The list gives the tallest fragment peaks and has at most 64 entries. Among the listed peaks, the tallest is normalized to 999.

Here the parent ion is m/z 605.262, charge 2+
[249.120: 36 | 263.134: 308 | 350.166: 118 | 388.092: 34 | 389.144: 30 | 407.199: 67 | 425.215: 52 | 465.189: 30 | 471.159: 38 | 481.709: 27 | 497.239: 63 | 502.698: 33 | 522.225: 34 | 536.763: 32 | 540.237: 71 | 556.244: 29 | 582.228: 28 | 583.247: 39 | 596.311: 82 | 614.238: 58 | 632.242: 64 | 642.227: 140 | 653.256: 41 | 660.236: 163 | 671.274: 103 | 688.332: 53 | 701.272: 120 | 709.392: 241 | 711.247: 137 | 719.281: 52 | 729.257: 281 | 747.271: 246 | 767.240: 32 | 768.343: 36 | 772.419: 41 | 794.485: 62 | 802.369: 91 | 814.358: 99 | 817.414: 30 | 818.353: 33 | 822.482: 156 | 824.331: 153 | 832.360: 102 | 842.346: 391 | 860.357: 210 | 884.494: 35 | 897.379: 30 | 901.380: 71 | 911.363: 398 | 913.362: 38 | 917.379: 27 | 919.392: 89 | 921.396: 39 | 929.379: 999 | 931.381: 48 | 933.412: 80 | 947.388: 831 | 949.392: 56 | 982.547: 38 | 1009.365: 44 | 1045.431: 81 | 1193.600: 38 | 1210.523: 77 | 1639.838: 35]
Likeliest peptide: EFMDHSISPF (99%)
PTMs: none; Calculated mass: 1208.5172 Da
Annotation: {"263.134": "y2", "350.166": "y3", "802.369": "y7", "933.412": "y8", "660.236": "b5", "747.271": "b6", "860.357": "b7", "947.388": "b8", "642.227": "b5-H2O", "729.257": "b6-H2O", "842.346": "b7-H2O", "929.379": "b8-H2O", "465.189": "b8-H2O(2+)", "249.120": "a2", "632.242": "a5", "719.281": "a6", "832.360": "a7", "919.392": "a8", "425.215": "int HSIS", "471.159": "int MDHS"}

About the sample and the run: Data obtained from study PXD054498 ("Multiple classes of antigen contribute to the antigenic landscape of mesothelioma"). The sample comes from Homo sapiens. The sample: material: pleural effusion cells; clinical group: epithelioid malignant pleural mesothelioma; extract: HLA class I peptides (W6/32 immunoprecipitation). The spectra come from peptides that were not subjected to protease digestion. The measurements were made on Bruker Daltonics timsTOF series.